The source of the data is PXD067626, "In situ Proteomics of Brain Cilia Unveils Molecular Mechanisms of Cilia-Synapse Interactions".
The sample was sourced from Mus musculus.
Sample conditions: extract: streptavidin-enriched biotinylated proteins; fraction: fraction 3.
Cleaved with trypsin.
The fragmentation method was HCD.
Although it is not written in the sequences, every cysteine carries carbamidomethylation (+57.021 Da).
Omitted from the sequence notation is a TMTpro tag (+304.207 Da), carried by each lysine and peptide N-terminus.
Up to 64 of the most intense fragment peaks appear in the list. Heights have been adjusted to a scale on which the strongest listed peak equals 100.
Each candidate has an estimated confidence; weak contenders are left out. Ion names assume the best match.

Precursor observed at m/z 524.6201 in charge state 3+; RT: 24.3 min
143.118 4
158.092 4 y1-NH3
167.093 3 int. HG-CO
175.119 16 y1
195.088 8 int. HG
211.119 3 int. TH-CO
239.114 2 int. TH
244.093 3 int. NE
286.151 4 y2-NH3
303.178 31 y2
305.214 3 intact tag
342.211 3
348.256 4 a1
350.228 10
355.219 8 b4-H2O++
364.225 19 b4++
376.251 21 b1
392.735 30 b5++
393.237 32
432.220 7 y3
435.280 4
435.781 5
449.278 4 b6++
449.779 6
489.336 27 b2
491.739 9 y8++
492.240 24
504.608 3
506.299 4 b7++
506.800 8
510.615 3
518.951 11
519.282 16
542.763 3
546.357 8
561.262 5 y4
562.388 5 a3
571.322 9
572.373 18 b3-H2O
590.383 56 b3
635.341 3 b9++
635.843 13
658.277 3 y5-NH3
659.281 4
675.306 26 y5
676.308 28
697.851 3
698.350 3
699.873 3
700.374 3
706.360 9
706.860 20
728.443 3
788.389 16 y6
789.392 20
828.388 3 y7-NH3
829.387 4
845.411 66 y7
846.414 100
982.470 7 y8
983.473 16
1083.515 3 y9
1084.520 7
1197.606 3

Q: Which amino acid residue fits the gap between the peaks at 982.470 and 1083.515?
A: With a residue mass of 101.048, threonine (T) matches the gap of 101.045.

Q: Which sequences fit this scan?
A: ALTHGLNEEQR - 99%

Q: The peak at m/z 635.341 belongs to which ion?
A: The peak at m/z 635.341 is b9++: the first 9 residues (ALTHGLNEE), charge 2+.